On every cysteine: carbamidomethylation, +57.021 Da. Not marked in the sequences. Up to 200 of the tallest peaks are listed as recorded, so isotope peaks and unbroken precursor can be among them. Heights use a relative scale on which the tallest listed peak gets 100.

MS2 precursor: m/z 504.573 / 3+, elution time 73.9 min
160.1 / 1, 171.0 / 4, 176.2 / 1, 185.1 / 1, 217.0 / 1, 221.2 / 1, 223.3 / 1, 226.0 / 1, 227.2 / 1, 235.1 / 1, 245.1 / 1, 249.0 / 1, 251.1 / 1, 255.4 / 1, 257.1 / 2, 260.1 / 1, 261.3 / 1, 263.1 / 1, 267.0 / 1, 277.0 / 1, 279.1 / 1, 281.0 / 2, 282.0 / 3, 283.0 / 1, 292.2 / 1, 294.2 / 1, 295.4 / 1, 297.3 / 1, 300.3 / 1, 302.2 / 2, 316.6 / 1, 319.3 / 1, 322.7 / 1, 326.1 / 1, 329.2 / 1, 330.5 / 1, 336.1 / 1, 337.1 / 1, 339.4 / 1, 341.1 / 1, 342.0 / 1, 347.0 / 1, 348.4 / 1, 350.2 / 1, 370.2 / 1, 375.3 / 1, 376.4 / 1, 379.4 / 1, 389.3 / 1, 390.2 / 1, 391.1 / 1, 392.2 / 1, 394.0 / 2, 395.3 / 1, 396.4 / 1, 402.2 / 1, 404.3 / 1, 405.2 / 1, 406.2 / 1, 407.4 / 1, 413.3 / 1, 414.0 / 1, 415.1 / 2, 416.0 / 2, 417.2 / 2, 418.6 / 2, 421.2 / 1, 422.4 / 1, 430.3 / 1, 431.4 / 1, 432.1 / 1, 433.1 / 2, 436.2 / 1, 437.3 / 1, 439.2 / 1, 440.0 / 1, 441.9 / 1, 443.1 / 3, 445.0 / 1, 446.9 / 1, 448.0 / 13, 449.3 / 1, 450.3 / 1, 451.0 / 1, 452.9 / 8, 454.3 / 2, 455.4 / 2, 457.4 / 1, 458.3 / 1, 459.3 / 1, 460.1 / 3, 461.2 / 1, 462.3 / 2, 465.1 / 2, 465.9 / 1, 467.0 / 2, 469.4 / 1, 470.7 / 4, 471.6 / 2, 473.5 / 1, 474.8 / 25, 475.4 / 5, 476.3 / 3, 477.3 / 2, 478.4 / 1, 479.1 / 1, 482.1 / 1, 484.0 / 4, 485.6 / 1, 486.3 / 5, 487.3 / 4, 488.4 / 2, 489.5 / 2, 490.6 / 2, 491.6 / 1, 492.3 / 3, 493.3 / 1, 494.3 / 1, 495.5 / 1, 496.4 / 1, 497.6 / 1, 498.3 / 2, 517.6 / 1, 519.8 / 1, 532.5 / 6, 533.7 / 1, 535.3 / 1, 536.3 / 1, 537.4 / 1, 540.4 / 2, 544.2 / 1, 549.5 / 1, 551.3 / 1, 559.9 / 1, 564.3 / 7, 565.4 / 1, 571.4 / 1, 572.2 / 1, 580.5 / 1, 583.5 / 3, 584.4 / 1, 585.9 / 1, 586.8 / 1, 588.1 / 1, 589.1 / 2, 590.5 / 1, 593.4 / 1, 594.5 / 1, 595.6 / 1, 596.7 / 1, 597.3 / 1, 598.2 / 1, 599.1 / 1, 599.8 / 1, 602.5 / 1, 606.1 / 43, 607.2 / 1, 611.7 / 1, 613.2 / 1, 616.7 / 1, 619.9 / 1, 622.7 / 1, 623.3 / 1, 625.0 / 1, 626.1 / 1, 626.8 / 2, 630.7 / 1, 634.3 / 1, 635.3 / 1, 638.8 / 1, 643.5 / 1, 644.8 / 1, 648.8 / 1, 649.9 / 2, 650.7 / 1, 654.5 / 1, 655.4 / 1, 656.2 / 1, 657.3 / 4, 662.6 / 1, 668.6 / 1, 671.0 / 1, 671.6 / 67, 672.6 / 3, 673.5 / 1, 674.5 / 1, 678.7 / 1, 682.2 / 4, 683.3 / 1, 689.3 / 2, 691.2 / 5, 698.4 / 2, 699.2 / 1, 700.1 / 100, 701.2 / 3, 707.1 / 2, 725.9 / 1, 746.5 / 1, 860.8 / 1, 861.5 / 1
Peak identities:
698.4	y5
474.8	y7^2+
532.5	y8^2+
606.1	y9^2+
671.6	y10^2+
448.0	y10^3+
700.1	y11^2+
171.0	b2
564.3	b5
565.4	b5 13C
699.2	y5 13C
Putative IDs:
- LGMFDLHYCDKL 0.99
Calculated mass: 1510.6949 Da; Intensity explained: 54%; Cleavages seen: 6 of 11; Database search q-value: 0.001; Protein match: Alpha-1-antiproteinase (SERPINA1, P34955); Neutral mass: 1510.697 Da; Cleavage: one end was not made by the enzyme; Residues whose order the peaks leave open: L6-H7, Y8-L12

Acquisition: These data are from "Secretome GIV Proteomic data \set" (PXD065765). The biological source of the sample is Grouper iridovirus. Sample conditions: strain: grouper kidney (GK) cell line; material: culture supernatant (secretome); treatment: Grouper iridovirus infection; dose: MOI 0.1; time: 24 hours post infection; extract: 0.1 µm filtered, 3 kDa concentrated supernatant proteins. The proteins had been digested by trypsin. The instrument in this experiment was LTQ Orbitrap Velos; ions were fragmented by CID. Fragment masses are of low resolution, good to about 0.5 m/z.